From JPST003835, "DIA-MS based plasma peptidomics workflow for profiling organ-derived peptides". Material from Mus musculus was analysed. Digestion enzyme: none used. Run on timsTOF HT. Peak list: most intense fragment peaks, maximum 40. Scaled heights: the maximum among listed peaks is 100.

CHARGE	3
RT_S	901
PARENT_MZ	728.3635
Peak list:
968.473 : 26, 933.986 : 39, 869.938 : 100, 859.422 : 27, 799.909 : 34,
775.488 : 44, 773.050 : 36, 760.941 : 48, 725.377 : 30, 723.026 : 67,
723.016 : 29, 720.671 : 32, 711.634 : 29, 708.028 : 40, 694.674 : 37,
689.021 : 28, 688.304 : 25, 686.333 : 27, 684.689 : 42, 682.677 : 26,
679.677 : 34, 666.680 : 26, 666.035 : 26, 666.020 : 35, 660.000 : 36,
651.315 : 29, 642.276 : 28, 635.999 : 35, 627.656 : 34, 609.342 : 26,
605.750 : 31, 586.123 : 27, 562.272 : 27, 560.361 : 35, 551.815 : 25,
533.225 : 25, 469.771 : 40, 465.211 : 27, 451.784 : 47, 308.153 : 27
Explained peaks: 551.815 [y10²⁺] | 869.938 [y16²⁺] | 933.986 [y17²⁺ +K] | 605.750 [b11²⁺]
Likeliest peptide: MGQKDSYVGDEAQSKRGILT
Estimated probability: 60%
Observed mass: 2182.069 Da